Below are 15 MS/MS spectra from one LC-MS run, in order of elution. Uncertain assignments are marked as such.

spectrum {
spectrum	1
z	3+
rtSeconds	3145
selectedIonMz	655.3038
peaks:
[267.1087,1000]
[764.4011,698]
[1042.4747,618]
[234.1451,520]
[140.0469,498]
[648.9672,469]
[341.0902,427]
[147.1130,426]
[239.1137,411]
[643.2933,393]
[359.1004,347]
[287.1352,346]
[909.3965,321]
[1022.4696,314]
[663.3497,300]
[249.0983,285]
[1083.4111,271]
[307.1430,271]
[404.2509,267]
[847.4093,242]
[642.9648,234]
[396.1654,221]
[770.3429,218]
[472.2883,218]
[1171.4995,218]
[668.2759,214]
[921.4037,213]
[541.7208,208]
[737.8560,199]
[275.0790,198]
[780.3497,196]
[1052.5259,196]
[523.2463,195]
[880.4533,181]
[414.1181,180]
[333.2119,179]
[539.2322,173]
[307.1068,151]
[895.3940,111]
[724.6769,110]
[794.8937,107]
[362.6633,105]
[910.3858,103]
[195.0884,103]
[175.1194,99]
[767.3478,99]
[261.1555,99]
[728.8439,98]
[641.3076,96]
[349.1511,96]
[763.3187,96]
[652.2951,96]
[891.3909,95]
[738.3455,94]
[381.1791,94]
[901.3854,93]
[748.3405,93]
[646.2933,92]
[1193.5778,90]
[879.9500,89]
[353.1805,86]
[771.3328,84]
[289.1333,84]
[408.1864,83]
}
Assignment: QSC(cam)LSGHTDNVTC(cam)VAVSK as its M+1 isotope (likely) / Q(deam)SC(cam)LSGHTDNVTC(cam)VAVSK (unlikely)
A deamidated peptide is hard to tell from a heavier isotope of the unmodified one.
Peak labels under the best match: 147.11: y1, 234.15: y2, 333.21: y3, 359.10: b3-NH3, 404.25: y4, 541.72: b10-H2O++, 648.97: precursor-H2O+++, 663.35: y6, 728.84: y14-H2O++, 737.86: y14++, 764.40: y7, 771.33: b14-H2O++, 1083.41: b10-NH3, 1193.58: y11

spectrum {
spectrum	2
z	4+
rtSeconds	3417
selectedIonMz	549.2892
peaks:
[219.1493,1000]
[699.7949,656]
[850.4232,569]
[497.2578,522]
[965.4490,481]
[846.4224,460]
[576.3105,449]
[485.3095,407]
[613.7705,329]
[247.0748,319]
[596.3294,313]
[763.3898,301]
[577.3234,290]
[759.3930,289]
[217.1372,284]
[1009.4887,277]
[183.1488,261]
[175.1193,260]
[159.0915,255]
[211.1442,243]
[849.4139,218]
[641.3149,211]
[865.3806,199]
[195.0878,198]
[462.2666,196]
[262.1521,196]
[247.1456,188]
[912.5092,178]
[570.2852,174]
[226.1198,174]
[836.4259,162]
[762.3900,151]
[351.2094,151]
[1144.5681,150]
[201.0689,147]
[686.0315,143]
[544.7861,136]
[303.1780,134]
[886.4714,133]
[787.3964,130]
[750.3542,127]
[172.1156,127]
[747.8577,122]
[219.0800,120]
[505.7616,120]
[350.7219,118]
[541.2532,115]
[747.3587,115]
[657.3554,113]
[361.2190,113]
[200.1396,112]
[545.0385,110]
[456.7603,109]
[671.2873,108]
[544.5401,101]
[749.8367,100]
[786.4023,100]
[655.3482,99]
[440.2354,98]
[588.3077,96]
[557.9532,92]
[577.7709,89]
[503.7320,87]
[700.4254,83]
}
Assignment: HGWERPGWFKPDSKPQLK as its M+1 isotope (likely)
Peak labels: 159.09: imm W, 195.09: b2, 350.72: y6++, 456.76: y8++, 485.31: y4, 503.73: b8++, 544.54: precursor-H2O++++, 544.79: precursor-NH3++++, 545.04: precursor-NH3++++ 13C, 570.29: b14+++, 641.31: b10++, 686.03: y17+++, 700.43: y6, 747.36: b12++, 747.86: b12++ 13C, 846.42: b14-NH3++, 912.51: y8

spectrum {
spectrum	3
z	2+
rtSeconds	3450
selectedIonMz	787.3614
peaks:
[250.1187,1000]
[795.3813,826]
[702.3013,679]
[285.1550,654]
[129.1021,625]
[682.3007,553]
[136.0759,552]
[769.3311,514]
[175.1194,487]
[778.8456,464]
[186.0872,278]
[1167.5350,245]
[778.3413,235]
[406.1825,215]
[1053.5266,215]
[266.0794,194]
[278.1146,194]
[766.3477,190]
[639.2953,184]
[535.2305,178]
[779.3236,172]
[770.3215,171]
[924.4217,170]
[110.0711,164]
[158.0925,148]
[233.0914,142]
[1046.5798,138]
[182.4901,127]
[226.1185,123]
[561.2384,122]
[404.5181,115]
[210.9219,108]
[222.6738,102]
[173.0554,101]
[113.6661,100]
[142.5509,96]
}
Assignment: NYQDKELFEAC(cam)R as its M+1 isotope (confident)
Peak labels: 136.08: imm Y, 158.09: y1-NH3, 175.12: y1, 250.12: a2, 278.11: b2, 406.18: y3, 535.23: y4, 639.30: y10-H2O++, 682.30: y5, 778.34: b6, 795.38: y6, 924.42: y7, 1167.54: b9

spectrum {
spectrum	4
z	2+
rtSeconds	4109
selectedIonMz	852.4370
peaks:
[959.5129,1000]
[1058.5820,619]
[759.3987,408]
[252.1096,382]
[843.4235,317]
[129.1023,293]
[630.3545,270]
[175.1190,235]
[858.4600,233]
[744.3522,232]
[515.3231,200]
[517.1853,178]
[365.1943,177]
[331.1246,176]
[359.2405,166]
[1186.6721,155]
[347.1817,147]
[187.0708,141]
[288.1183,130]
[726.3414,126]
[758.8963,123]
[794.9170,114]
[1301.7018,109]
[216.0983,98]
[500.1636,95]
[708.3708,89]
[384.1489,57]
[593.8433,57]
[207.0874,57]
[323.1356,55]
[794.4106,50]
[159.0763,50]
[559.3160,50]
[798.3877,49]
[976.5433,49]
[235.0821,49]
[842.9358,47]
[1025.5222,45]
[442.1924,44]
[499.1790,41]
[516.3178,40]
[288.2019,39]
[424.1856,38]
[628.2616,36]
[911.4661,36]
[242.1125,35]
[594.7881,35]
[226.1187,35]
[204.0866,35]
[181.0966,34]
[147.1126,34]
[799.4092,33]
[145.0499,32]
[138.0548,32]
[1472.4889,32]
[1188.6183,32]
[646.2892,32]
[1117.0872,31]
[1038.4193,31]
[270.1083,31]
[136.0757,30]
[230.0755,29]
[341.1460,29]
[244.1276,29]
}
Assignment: DATNDKVTVEAAEAIR as its M+1 isotope (confident)
Peak labels: 159.08: a2, 175.12: y1, 187.07: b2, 216.10: internal-TN, 230.08: internal-ND, 244.13: internal-DK, 270.11: b3-H2O, 288.12: b3, 288.20: y2, 331.12: internal-TND, 359.24: y3, 384.15: b4-H2O, 499.18: b5-H2O, 500.16: b5-NH3, 517.19: b5, 559.32: y5, 593.84: y11++, 628.26: b6-NH3, 630.35: y6, 708.37: y13++, 726.34: b7-H2O, 744.35: b7, 758.90: y14++, 759.40: y7, 794.41: y15++, 794.92: y15++ 13C, 842.94: precursor-H2O++, 843.42: precursor-NH3++, 858.46: y8, 959.51: y9, 1058.58: y10, 1186.67: y11, 1301.70: y12

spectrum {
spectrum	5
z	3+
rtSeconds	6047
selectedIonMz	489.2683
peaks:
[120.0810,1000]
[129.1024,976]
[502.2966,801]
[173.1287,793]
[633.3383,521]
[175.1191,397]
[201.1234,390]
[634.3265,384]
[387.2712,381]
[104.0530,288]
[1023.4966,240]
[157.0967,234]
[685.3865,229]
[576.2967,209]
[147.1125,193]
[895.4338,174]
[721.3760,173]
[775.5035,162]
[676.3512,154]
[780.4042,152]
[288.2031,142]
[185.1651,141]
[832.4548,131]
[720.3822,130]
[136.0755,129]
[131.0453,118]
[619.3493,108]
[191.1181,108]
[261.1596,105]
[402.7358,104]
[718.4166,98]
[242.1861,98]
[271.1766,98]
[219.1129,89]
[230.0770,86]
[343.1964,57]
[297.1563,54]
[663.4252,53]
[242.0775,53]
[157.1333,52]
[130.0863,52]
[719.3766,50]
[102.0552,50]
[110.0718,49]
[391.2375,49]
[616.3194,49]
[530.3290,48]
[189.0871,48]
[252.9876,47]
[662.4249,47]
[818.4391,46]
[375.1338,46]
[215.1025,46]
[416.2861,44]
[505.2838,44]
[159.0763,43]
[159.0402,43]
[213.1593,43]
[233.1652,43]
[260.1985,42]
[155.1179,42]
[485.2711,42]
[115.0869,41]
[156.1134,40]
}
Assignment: LSLKQDFMDVLR as its M+1 isotope (confident)
Peak labels: 104.05: imm M, 120.08: imm F, 173.13: a2, 175.12: y1, 185.17: internal-VL-CO, 201.12: b2, 213.16: internal-VL, 215.10: internal-DV, 242.19: internal-LK, 271.18: y2-NH3, 288.20: y2, 343.20: b6++, 387.27: y3, 485.27: y4-NH3, 502.30: y4, 576.30: y9++, 633.34: y5, 676.35: y11++, 685.39: b6, 780.40: y6, 832.45: b7, 895.43: y7, 1023.50: y8

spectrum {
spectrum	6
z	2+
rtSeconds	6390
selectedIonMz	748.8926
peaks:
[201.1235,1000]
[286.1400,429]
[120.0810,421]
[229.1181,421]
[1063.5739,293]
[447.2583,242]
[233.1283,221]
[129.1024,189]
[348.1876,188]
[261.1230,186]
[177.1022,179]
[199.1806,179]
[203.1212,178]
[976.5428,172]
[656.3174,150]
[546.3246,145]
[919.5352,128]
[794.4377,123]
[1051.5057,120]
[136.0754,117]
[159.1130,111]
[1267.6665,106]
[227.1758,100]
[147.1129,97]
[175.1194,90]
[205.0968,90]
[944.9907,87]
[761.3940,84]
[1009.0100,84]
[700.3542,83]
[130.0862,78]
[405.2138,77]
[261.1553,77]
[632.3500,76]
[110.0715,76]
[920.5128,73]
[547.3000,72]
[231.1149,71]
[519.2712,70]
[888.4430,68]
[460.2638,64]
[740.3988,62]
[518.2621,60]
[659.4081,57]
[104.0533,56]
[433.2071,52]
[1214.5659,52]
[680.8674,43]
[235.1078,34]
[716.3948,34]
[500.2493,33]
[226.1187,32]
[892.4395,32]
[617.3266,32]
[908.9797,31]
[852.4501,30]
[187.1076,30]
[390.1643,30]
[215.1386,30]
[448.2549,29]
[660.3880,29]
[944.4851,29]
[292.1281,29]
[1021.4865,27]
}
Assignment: DIGFSGPYLVVSNK as its M+1 isotope (confident)
Peak labels: 120.08: imm F, 129.10: y1-H2O, 130.09: y1-NH3, 136.08: imm Y, 147.11: y1, 159.11: internal-VS-CO, 177.10: internal-GF-CO, 187.11: internal-VS, 201.12: a2, 205.10: internal-GF, 229.12: b2, 233.13: internal-PY-CO, 235.11: internal-FS, 261.12: internal-PY, 261.16: y2, 286.14: b3, 292.13: internal-GFS, 348.19: y3, 405.21: a4, 433.21: b4, 447.26: y4, 460.26: y8++, 546.32: y5, 659.41: y6, 976.54: y9, 1063.57: y10, 1267.67: y12

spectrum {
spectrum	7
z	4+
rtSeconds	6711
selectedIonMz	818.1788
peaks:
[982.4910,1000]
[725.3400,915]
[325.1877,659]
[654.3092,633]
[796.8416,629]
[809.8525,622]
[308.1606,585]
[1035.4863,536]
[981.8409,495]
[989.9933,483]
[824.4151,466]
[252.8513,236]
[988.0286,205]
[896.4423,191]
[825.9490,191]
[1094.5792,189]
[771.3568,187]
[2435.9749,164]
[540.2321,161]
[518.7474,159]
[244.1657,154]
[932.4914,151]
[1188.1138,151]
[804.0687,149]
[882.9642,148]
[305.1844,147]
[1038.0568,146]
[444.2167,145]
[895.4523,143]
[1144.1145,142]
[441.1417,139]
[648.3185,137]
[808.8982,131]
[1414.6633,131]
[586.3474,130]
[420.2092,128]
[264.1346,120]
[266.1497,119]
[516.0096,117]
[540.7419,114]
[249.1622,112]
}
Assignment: NPLPSAAVLKEEMRPEVLPDVSAVASFDASK as its M+2 isotope (probable)
Peak labels: 305.18: y3, 308.16: b3-NH3, 325.19: b3, 420.21: y4, 654.31: y6, 725.34: y7, 824.42: y8, 895.45: y9, 981.84: y28+++, 982.49: y10, 988.03: b18++

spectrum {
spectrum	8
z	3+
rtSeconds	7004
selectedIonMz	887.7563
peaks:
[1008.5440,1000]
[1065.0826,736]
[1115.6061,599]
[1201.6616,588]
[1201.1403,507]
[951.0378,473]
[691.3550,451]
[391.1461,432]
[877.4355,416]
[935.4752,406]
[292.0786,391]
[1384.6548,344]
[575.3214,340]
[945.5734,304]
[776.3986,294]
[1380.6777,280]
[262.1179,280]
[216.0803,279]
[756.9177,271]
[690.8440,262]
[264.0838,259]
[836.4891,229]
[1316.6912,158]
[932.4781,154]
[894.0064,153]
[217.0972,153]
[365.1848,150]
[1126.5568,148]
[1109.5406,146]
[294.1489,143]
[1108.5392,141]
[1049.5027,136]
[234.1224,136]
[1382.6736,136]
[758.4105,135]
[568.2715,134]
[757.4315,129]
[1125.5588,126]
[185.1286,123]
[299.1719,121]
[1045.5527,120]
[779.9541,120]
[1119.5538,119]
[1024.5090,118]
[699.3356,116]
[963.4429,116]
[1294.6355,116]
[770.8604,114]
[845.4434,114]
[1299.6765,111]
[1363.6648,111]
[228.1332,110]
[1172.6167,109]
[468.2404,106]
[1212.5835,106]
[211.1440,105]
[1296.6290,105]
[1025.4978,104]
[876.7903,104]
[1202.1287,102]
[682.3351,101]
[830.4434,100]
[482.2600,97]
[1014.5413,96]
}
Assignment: AINPESGFFGVC(cam)PGTTFTSNPIAM(ox)K as its M+2 isotope (confident)
Peak labels: 185.13: b2, 294.15: y2, 299.17: b3, 365.18: y3, 575.32: y5, 682.34: y13-NH3++, 690.84: y13++, 770.86: y14++, 776.40: y7, 877.44: y8, 963.44: b9, 1024.51: y9, 1108.54: y10-NH3, 1109.54: y10-NH3 13C, 1119.55: b11, 1125.56: y10, 1126.56: y10 13C, 1316.69: y13-CH4SO, 1363.66: y13-NH3, 1380.68: y13

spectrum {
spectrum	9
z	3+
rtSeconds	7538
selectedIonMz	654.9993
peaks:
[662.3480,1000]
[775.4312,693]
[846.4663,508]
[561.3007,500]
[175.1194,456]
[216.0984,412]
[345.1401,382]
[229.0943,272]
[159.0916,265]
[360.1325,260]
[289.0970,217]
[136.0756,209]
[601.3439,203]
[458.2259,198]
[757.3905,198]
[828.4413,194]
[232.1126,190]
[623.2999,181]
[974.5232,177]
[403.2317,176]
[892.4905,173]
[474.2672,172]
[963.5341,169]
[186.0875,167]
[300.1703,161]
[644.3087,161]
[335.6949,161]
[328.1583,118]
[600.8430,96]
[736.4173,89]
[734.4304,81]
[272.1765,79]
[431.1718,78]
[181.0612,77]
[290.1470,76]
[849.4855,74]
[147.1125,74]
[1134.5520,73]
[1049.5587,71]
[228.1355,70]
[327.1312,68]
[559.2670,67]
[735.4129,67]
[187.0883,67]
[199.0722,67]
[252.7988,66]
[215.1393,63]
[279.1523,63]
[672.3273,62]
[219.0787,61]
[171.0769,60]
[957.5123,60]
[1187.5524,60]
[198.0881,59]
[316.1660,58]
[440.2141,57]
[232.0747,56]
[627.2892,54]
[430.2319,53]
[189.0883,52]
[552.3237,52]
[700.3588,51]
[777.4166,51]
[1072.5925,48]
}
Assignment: SQELWLAC(cam)QALTSAIDR as its M+1 isotope (confident)
Peak labels: 159.09: imm W, 171.08: internal-TS-H2O, 175.12: y1, 189.09: internal-TS, 198.09: b2-H2O, 199.07: b2-NH3, 215.14: internal-LT, 216.10: b2, 232.07: internal-AC(cam), 272.18: internal-LW-CO, 289.10: internal-C(cam)Q, 290.15: y2, 300.17: internal-LW, 327.13: b3-H2O, 345.14: b3, 360.13: internal-AC(cam)Q, 403.23: y3, 430.23: a4, 431.17: internal-AC(cam)QA, 440.21: b4-H2O, 458.23: b4, 474.27: y4, 559.27: y10-NH3++, 561.30: y5, 644.31: b5, 662.35: y6, 757.39: b6, 775.43: y7, 846.47: y8, 957.51: y9-NH3, 974.52: y9, 1134.55: y10, 1187.55: b10

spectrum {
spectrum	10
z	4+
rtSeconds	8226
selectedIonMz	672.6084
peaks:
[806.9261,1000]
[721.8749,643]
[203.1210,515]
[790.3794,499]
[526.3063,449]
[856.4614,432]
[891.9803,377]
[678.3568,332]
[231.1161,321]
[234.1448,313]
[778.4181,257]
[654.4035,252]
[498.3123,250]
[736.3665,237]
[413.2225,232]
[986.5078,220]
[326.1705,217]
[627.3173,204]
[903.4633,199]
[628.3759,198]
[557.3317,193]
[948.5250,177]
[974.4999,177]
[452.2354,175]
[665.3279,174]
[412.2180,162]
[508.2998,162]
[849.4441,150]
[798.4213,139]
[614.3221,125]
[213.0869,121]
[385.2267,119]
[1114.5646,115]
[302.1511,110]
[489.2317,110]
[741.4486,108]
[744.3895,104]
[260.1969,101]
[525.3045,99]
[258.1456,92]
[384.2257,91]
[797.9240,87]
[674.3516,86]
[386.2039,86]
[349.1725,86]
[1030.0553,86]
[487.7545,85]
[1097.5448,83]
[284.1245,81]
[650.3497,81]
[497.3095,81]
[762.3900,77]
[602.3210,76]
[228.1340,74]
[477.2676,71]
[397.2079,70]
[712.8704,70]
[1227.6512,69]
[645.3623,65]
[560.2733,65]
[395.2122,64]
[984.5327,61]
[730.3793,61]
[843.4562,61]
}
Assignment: MVAPDLYIAVGISGAIQHLAGMKDSK as its M+2 isotope (confident)
Peak labels: 203.12: a2, 213.09: internal-PD, 228.13: internal-AVG, 231.12: b2, 234.14: y2, 258.15: internal-GIS, 284.12: internal-APD, 302.15: b3, 326.17: internal-PDL, 349.17: y3, 397.21: internal-APDL, 477.27: y4, 489.23: internal-PDLY, 602.32: internal-PDLYI, 627.32: b6, 665.33: y6, 678.36: y13++, 712.87: y14-H2O++, 721.87: y14++, 736.37: y7, 762.39: a7, 778.42: y15++, 790.38: b7, 797.92: y16-H2O++, 798.42: y16-NH3++, 806.93: y16++, 849.44: y8, 856.46: y17++, 891.98: y18++, 903.46: b8, 948.53: y19++, 974.50: b9, 986.51: y9, 1030.06: y20++, 1097.54: y10-NH3, 1114.56: y10, 1227.65: y11

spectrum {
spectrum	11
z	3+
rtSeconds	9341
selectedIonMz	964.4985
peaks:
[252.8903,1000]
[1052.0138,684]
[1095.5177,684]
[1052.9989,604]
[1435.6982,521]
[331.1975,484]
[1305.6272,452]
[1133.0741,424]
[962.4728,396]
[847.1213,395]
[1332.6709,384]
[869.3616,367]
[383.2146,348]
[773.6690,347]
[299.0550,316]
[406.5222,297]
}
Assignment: TSIIATISPALC(cam)NIEETLSTLDYAHR as its M+2 isotope (possible)
Peak labels: 383.21: y3, 962.47: y8, 1052.01: y18++, 1095.52: y19++, 1305.63: y11

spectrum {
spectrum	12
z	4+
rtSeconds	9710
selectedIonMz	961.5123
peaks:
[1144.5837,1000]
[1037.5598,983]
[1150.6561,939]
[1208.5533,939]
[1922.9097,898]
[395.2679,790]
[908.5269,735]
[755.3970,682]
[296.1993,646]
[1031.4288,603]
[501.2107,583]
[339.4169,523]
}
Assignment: VPISGQQVVEIFDPVVVIPEELVFPWHPQMEQR as its M+1 isotope (possible)
Peak labels: 908.53: b9, 1037.56: b10, 1150.66: b11, 1208.55: y9, 1922.91: y15

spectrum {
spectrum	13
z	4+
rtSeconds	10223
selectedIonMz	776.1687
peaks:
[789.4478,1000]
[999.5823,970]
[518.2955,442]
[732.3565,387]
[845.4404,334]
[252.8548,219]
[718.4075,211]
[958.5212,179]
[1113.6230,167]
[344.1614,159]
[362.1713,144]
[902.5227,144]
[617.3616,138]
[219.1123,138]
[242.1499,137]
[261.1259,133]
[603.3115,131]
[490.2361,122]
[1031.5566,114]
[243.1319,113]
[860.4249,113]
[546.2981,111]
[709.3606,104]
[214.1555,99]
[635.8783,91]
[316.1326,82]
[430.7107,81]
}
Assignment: AFAEALEIIPYTLAENAGLNPIATVTELR as its M+1 isotope (likely) / AFAEALEIIPYTLAEN(deam)AGLNPIATVTELR (unlikely)
A deamidated peptide is hard to tell from a heavier isotope of the unmodified one.
Peak labels under the best match: 219.11: b2, 242.15: internal-AGL, 243.13: internal-LE, 344.16: internal-PYT-H2O, 362.17: internal-PYT, 518.30: y4, 603.31: b6, 617.36: y5, 718.41: y6, 732.36: b7, 789.45: y7, 845.44: b8, 902.52: y8, 958.52: b9, 999.58: y9, 1113.62: y10

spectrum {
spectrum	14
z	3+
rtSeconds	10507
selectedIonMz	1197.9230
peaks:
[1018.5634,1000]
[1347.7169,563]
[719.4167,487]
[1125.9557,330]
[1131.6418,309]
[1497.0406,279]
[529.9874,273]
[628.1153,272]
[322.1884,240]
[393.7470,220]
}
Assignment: SEEMTLAQIFLQSEAAYAC(cam)VSELGELGLVQFR as its M+2 isotope (possible)
Peak labels: 322.19: y2, 719.42: y6, 1018.56: y9, 1131.64: y10, 1347.72: y12

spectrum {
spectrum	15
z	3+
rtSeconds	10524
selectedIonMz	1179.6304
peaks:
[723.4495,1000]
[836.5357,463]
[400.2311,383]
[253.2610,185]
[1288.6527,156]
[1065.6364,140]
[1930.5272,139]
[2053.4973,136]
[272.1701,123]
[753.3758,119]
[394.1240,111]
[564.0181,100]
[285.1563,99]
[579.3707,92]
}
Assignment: QSNIVEVLEEFPSVNVEAEMLLTQLPLLQPR as its M+1 isotope (possible)
Peak labels: 272.17: y2, 400.23: y3, 723.45: y6, 753.38: b7-NH3, 836.54: y7, 1065.64: y9, 1288.65: b11

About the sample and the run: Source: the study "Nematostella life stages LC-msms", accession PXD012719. The material is from Nematostella vectensis. Proteins were subjected to digestion with trypsin. Setup: Q Exactive, HCD.